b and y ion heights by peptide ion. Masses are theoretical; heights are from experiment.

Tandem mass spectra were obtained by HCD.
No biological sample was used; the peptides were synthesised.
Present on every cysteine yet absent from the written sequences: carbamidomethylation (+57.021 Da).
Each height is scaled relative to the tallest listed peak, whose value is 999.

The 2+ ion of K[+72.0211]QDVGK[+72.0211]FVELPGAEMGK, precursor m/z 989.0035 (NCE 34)
'689.329': 999 (y7),
'444.209': 535 (b3),
'329.182': 304 (b2),
'147.113': 231 (y1),
'802.413': 160 (y8),
'931.455': 129 (y9),
'335.175': 119 (y3),
'204.134': 111 (y2),
'543.277': 109 (b4),
'464.217': 106 (y4),
'1177.592': 97 (y11),
'1030.524': 93 (y10),
'947.483': 90 (b7),
'1434.730': 86 (y13),
'800.415': 62 (b6),
'592.276': 59 (y6),
'535.254': 54 (y5)

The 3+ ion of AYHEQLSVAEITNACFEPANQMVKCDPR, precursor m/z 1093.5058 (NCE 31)
'272.172': 999 (y2),
'175.119': 247 (y1),
'1315.625': 200 (y11),
'1128.532': 174 (b10),
'999.489': 99 (b9),
'764.376': 89 (b14(2+)),
'829.384': 85 (b7),
'1241.616': 82 (b11),
'844.391': 77 (b15(2+)),
'501.209': 53 (b4),
'728.857': 51 (b13(2+)),
'928.452': 48 (b8),
'1325.625': 46 (y23(2+)),
'1527.744': 41 (b14),
'671.836': 38 (b12(2+)),
'742.352': 37 (b6),
'658.316': 37 (y11(2+)),
'564.770': 35 (b10(2+)),
'574.271': 30 (y9(2+)),
'1187.542': 26 (b21(2+)),
'1963.885': 24 (b17),
'372.167': 22 (b3),
'1366.644': 18 (b24(2+)),
'1822.803': 11 (y15),
'274.118': 11 (y4(2+)),
'1591.736': 10 (y13),
'1147.535': 9 (y9),
'547.229': 9 (y4),
'415.196': 8 (b7(2+)),
'1075.993': 6 (y18(2+)),
'1687.774': 4 (b15),
'1834.843': 3 (b16)

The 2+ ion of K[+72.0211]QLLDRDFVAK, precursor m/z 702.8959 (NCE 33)
'218.150': 999 (y2),
'1187.642': 617 (b9),
'1076.610': 559 (y9),
'147.113': 543 (y1),
'1088.573': 423 (b8),
'329.182': 400 (b2),
'1258.679': 385 (b10),
'941.505': 362 (b7),
'471.256': 232 (b7(2+)),
'963.526': 225 (y8),
'544.790': 187 (b8(2+)),
'442.266': 174 (b3),
'850.442': 164 (y7),
'1204.668': 148 (y10),
'464.287': 138 (y4),
'735.415': 138 (y6),
'317.218': 84 (y3),
'594.325': 77 (b9(2+)),
'602.838': 51 (y10(2+))

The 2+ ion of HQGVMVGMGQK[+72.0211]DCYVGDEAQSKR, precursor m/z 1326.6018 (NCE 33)
'266.125': 999 (b2),
'175.119': 541 (y1),
'422.215': 480 (b4),
'718.384': 294 (y6),
'1312.595': 275 (y11),
'323.146': 214 (b3),
'890.433': 188 (y8),
'1225.582': 187 (b11),
'589.342': 126 (y5),
'833.411': 125 (y7)

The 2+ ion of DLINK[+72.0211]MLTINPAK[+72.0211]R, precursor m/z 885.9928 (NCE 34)
'871.500': 999 (y7),
'984.584': 939 (y8),
'1115.624': 907 (y9),
'657.368': 859 (y5),
'543.325': 651 (y4),
'175.119': 535 (y1),
'229.118': 508 (b2),
'770.452': 441 (y6),
'656.361': 318 (b5),
'1429.783': 309 (y11),
'1315.740': 294 (y10),
'658.374': 241 (y10(2+)),
'342.202': 175 (b3),
'456.245': 116 (b4),
'787.402': 82 (b6),
'375.235': 81 (y2),
'828.479': 77 (y13(2+)),
'446.272': 51 (y3)

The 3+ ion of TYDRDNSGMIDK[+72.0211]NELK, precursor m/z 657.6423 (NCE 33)
'818.425': 999 (y6),
'909.370': 591 (b8),
'147.113': 568 (y1),
'1040.410': 565 (b9),
'931.509': 453 (y7),
'703.398': 312 (y5),
'503.282': 196 (y4),
'853.904': 125 (y14(2+)),
'260.197': 104 (y2),
'389.239': 90 (y3),
'455.188': 76 (b8(2+)),
'852.348': 73 (b7),
'935.436': 71 (y15(2+))

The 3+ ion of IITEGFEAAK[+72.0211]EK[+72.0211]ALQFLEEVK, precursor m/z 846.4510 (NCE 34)
'1005.562': 999 (y8),
'1076.599': 919 (y9),
'764.419': 849 (y6),
'227.175': 685 (b2),
'892.477': 650 (y7),
'147.113': 611 (y1),
'617.350': 482 (y5),
'1405.757': 414 (y11),
'1276.715': 393 (y10),
'504.266': 381 (y4),
'246.181': 365 (y2),
'375.224': 284 (y3),
'932.472': 251 (b9),
'790.398': 203 (b7),
'1132.589': 199 (b10),
'874.477': 157 (y14(2+)),
'861.435': 156 (b8),
'1605.873': 144 (y12),
'328.223': 129 (b3),
'1261.631': 120 (b11)

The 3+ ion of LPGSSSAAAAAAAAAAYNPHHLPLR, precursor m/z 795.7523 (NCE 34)
'175.119': 999 (y1),
'671.336': 624 (b8),
'742.373': 521 (b9),
'600.299': 399 (b7),
'211.144': 333 (b2),
'813.410': 308 (b10),
'884.447': 172 (b11),
'1136.583': 169 (y24(2+)),
'442.230': 166 (b5),
'268.166': 131 (b3)

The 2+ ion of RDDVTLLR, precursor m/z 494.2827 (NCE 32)
'175.119': 999 (y1),
'601.403': 346 (y5),
'387.162': 317 (b3),
'700.362': 300 (b6),
'813.446': 235 (b7),
'831.457': 140 (y7),
'272.135': 133 (b2),
'716.430': 114 (y6),
'587.278': 109 (b5),
'502.335': 71 (y4),
'288.203': 46 (y2),
'401.287': 42 (y3),
'294.143': 33 (b5(2+)),
'350.685': 6 (b6(2+))

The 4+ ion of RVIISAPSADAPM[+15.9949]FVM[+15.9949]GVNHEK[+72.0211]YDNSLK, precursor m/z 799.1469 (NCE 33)
'640.414': 999 (b6),
'1010.563': 835 (b10),
'1081.600': 443 (b11),
'704.996': 357 (y17(3+)),
'1056.990': 199 (y17(2+)),
'934.946': 155 (y15(2+)),
'461.272': 147 (y4),
'569.377': 135 (b5),
'482.345': 129 (b4),
'811.878': 121 (y13(2+)),
'939.478': 116 (y7),
'739.362': 108 (y6),
'824.499': 105 (b8),
'861.412': 93 (y14(2+)),
'1068.521': 88 (y8),
'1319.623': 87 (y10),
'147.113': 82 (y1),
'738.360': 79 (y12(2+)),
'1008.464': 70 (y16(2+)),
'1475.713': 69 (y12),
'895.536': 66 (b9),
'1205.580': 64 (y9),
'576.299': 59 (y5),
'1016.492': 58 (b27(3+)),
'369.261': 52 (b3),
'347.229': 50 (y3),
'260.197': 48 (y2),
'660.315': 45 (y10(2+)),
'603.293': 44 (y9(2+)),
'1622.748': 35 (y13),
'541.304': 29 (b11(2+)),
'1277.583': 26 (y22(2+)),
'369.237': 25 (b7(2+)),
'505.785': 22 (b10(2+)),
'1092.509': 22 (y18(2+)),
'1150.022': 20 (y19(2+)),
'412.753': 19 (b8(2+)),
'1418.691': 18 (y11),
'728.675': 17 (y18(3+)),
'672.645': 14 (y16(3+)),
'852.058': 14 (y22(3+)),
'320.711': 11 (b6(2+)),
'709.849': 10 (y11(2+))

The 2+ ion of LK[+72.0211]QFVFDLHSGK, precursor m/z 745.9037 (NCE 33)
'314.207': 999 (b2),
'1049.542': 635 (y9),
'428.225': 609 (y4),
'803.405': 572 (y7),
'442.266': 448 (b3),
'1177.600': 429 (y10),
'902.473': 413 (y8),
'541.309': 385 (y5),
'291.166': 382 (y3),
'656.336': 245 (y6),
'147.113': 176 (y1),
'589.334': 117 (b4),
'689.362': 96 (y11(2+)),
'204.134': 77 (y2),
'672.851': 42 (b11(2+)),
'688.403': 37 (b5)

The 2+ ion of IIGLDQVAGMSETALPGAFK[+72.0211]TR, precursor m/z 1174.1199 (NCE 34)
'848.462': 999 (y7),
'1608.805': 439 (y15),
'1537.768': 371 (y14),
'1349.706': 325 (y12),
'961.547': 187 (y8),
'1133.631': 171 (y10),
'175.119': 156 (y1),
'284.197': 148 (b3),
'1032.584': 114 (y9),
'1262.674': 110 (y11),
'1707.873': 100 (y16),
'227.175': 87 (b2),
'1480.746': 74 (y13),
'623.351': 64 (y4),
'476.283': 56 (y3),
'751.410': 53 (y6),
'694.388': 44 (y5),
'640.366': 44 (b6),
'512.308': 44 (b5),
'276.167': 41 (y2),
'810.472': 30 (b8),
'1386.693': 28 (b14),
'739.435': 26 (b7)

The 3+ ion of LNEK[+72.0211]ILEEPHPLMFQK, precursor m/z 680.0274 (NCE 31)
'763.417': 999 (y6),
'228.134': 763 (b2),
'684.853': 639 (y11(2+)),
'997.529': 565 (y8),
'147.113': 501 (y1),
'499.268': 451 (y8(2+)),
'741.395': 424 (y12(2+)),
'357.177': 362 (b3),
'1368.698': 231 (y11),
'557.293': 202 (b4),
'1255.614': 184 (y10),
'628.311': 137 (y10(2+)),
'841.453': 134 (y13(2+)),
'382.212': 133 (y6(2+)),
'422.240': 122 (y3),
'553.280': 111 (y4),
'1126.571': 96 (y9),
'563.789': 93 (y9(2+)),
'275.171': 92 (y2),
'1481.782': 88 (y12),
'670.377': 74 (b5),
'450.742': 71 (y7(2+)),
'900.476': 63 (y7),
'882.455': 49 (b14(2+)),
'905.974': 45 (y14(2+)),
'138.089': 32 (y2(2+)),
'666.364': 19 (y5),
'962.995': 14 (y15(2+)),
'1138.599': 12 (b9)